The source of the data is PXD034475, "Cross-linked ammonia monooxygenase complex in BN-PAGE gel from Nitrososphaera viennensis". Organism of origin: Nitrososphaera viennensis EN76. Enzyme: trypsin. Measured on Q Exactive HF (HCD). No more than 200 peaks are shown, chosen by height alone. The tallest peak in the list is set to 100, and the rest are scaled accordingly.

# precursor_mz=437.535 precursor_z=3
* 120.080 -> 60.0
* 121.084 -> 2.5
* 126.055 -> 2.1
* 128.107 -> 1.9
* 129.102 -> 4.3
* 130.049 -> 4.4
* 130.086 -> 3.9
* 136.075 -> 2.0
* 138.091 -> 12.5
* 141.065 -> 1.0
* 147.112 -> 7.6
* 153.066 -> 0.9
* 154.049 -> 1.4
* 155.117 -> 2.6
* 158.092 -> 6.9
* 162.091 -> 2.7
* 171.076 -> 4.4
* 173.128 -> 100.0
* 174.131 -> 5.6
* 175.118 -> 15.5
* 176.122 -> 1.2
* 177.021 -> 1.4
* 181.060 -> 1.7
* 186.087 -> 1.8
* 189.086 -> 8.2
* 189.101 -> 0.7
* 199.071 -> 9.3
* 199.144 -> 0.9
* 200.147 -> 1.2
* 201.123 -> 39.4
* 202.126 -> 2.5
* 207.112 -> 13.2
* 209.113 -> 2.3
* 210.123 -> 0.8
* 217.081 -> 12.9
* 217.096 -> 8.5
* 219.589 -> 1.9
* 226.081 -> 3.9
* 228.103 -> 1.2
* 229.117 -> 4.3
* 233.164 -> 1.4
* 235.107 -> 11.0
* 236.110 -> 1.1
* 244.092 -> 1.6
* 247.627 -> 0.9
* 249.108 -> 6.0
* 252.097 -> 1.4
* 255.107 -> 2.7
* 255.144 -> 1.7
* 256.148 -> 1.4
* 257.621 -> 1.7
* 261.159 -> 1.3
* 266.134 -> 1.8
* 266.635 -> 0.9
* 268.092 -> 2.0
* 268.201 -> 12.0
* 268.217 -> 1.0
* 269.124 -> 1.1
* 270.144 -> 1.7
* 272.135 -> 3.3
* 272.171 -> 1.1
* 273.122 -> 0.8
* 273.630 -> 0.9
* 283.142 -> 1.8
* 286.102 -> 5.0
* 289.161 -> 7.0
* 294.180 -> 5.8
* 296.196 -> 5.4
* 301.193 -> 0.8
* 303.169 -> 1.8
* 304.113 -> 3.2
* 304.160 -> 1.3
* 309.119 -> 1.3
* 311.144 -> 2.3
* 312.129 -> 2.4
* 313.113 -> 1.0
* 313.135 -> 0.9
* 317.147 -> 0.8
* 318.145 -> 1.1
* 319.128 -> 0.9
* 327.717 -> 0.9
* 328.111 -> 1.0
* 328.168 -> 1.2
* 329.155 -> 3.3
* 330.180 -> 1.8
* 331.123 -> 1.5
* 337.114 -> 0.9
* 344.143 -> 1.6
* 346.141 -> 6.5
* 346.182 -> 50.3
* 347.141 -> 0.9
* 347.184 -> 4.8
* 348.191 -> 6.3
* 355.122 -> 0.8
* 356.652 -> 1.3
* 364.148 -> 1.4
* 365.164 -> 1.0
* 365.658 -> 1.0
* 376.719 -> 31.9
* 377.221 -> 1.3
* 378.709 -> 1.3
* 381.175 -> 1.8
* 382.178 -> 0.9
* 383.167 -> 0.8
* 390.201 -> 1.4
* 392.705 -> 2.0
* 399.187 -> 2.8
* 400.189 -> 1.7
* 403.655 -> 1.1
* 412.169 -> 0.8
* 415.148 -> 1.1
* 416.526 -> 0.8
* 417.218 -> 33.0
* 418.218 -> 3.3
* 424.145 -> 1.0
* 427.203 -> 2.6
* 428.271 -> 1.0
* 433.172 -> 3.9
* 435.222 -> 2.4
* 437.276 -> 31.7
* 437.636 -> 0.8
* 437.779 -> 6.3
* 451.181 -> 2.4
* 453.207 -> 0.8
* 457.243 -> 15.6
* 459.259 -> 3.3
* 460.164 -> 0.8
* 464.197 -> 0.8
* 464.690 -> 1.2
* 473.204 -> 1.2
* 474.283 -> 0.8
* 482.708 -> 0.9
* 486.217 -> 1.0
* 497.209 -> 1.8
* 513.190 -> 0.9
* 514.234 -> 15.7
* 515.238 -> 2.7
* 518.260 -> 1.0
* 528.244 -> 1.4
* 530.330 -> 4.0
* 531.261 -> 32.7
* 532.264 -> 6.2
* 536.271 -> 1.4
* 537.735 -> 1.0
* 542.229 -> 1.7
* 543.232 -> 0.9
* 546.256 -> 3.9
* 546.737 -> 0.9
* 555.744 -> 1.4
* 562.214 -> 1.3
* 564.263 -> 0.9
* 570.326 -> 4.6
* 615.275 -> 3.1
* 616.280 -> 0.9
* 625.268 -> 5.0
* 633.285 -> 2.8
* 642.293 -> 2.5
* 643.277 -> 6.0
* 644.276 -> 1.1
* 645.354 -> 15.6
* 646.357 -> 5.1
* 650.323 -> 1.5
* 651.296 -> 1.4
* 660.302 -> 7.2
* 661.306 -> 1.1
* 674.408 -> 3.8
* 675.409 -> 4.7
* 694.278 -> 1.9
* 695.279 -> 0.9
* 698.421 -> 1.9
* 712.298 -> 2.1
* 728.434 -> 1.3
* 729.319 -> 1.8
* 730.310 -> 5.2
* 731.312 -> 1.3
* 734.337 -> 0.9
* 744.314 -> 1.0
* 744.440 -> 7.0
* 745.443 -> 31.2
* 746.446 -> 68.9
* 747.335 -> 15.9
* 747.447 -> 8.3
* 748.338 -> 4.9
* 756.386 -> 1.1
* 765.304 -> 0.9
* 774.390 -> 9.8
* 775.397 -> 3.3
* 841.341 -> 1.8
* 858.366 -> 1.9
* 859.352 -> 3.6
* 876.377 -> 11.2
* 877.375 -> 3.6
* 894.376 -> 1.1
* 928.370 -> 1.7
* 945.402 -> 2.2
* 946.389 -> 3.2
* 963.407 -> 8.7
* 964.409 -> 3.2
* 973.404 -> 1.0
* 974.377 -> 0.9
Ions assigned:
m/z 120.080: imm F
m/z 121.084: imm F isotope
m/z 158.092: y1-NH3
m/z 173.128: a2
m/z 174.131: a2 isotope
m/z 175.118: y1
m/z 176.122: y1 isotope
m/z 186.087: int. NA
m/z 189.086: int. SE-CO
m/z 199.071: int. SE-H2O
m/z 201.123: b2
m/z 202.126: b2 isotope
m/z 207.112: int. FS-CO
m/z 209.113: y4 2+
m/z 217.081: int. SE
m/z 217.096: int. FS-H2O
m/z 226.081: int. EN-H2O
m/z 233.164: int. LF-CO
m/z 235.107: int. FS
m/z 236.110: int. FS isotope
m/z 244.092: int. EN
m/z 257.621: y5-NH3 2+
m/z 261.159: int. LF
m/z 266.134: y5 2+
m/z 266.635: y5 2+ isotope
m/z 272.135: y2-NH3
m/z 286.102: int. SES-H2O
m/z 289.161: y2
m/z 304.113: int. SES
m/z 313.113: int. SEN-H2O
m/z 328.168: y3-H2O
m/z 329.155: y3-NH3
m/z 330.180: b3-H2O
m/z 331.123: int. SEN
m/z 346.182: y3
m/z 347.184: y3 isotope
m/z 348.191: b3
m/z 364.148: int. FSE
m/z 365.164: y7-H2O 2+
m/z 365.658: y7-NH3 2+
m/z 417.218: y4
m/z 418.218: y4 isotope
m/z 435.222: b4
m/z 451.181: int. FSES
m/z 460.164: int. ESEN
m/z 473.204: y9-H2O 2+
m/z 514.234: y5-NH3
m/z 515.238: y5-NH3 isotope
m/z 531.261: y5
m/z 532.264: y5 isotope
m/z 536.271: a5
m/z 546.256: b5-H2O
m/z 546.737: y10-H2O 2+
m/z 555.744: y10 2+
m/z 564.263: b5
m/z 633.285: b6-H2O
m/z 642.293: y6-H2O
m/z 643.277: y6-NH3
m/z 644.276: y6-NH3 isotope
m/z 651.296: b6
m/z 660.302: y6
m/z 661.306: y6 isotope
m/z 729.319: y7-H2O
m/z 730.310: y7-NH3
m/z 731.312: y7-NH3 isotope
m/z 747.335: y7
m/z 748.338: y7 isotope
m/z 858.366: y8-H2O
m/z 859.352: y8-NH3
m/z 876.377: y8
m/z 877.375: y8 isotope
m/z 894.376: b8
m/z 945.402: y9-H2O
m/z 946.389: y9-NH3
m/z 963.407: y9
m/z 964.409: y9 isotope
Candidates:
  SLFSESENAGNR, 0.99
Chemical formula: C53H83N17O22; Backbone bonds with an ion: 10 of 11; From protein: Ammonia monooxygenase subunit B (amoB, A0A060HVN7); Protein's organism: Nitrososphaera viennensis; Neutral mass: 1309.583 Da; Cleavage: one end was not made by the enzyme; Residues the ladder does not order: S1-L2